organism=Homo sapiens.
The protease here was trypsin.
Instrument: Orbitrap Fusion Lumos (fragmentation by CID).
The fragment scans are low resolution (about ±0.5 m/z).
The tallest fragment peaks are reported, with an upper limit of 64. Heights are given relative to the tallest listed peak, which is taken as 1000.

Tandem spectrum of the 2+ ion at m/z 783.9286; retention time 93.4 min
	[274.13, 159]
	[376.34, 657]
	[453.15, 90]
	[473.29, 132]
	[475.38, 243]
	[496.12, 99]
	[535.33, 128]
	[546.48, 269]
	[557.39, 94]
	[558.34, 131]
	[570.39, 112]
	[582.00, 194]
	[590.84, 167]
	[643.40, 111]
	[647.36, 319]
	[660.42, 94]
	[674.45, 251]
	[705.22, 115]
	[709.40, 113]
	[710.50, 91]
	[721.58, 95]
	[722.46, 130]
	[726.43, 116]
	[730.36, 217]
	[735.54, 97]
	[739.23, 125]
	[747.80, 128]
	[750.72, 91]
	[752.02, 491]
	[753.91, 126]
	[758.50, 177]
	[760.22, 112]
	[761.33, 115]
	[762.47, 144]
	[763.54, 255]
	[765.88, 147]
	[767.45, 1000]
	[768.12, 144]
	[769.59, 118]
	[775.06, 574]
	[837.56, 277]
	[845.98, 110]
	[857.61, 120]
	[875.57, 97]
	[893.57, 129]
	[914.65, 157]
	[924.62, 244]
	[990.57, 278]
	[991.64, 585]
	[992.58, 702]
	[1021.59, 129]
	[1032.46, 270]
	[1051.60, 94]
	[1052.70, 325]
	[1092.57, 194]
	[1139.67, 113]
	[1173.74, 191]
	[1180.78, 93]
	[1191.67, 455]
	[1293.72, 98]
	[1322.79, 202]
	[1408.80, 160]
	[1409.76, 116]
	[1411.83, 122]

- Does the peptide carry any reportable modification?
  Yes. The peptide carries the following: a TMT 6/10/11-plex tag on K11.

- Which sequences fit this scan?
  - SWLQQSYQAVK(tmt) - confident, 99%

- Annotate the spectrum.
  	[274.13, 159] b2
	[376.34, 657] y1
	[453.15, 90] unknown
	[473.29, 132] unknown
	[475.38, 243] y2
	[496.12, 99] unknown
	[535.33, 128] unknown
	[546.48, 269] y3
	[557.39, 94] unknown
	[558.34, 131] unknown
	[570.39, 112] unknown
	[582.00, 194] unknown
	[590.84, 167] unknown
	[643.40, 111] b5
	[647.36, 319] y9(2+)
	[660.42, 94] unknown
	[674.45, 251] y4
	[705.22, 115] unknown
	[709.40, 113] unknown
	[710.50, 91] unknown
	[721.58, 95] unknown
	[722.46, 130] unknown
	[726.43, 116] unknown
	[730.36, 217] b6
	[735.54, 97] unknown
	[739.23, 125] unknown
	[747.80, 128] unknown
	[750.72, 91] unknown
	[752.02, 491] unknown
	[753.91, 126] unknown
	[758.50, 177] unknown
	[760.22, 112] unknown
	[761.33, 115] unknown
	[762.47, 144] unknown
	[763.54, 255] unknown
	[765.88, 147] unknown
	[767.45, 1000] unknown
	[768.12, 144] unknown
	[769.59, 118] unknown
	[775.06, 574] p-H2O(2+)
	[837.56, 277] y5
	[845.98, 110] unknown
	[857.61, 120] unknown
	[875.57, 97] unknown
	[893.57, 129] b7
	[914.65, 157] unknown
	[924.62, 244] y6
	[990.57, 278] unknown
	[991.64, 585] unknown
	[992.58, 702] unknown
	[1021.59, 129] b8
	[1032.46, 270] unknown
	[1051.60, 94] unknown
	[1052.70, 325] y7
	[1092.57, 194] b9
	[1139.67, 113] unknown
	[1173.74, 191] unknown
	[1180.78, 93] y8
	[1191.67, 455] b10
	[1293.72, 98] y9
	[1322.79, 202] unknown
	[1408.80, 160] unknown
	[1409.76, 116] unknown
	[1411.83, 122] unknown

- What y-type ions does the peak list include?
  y1, y2, y3, y4, y5, y6, y7, y8 and y9.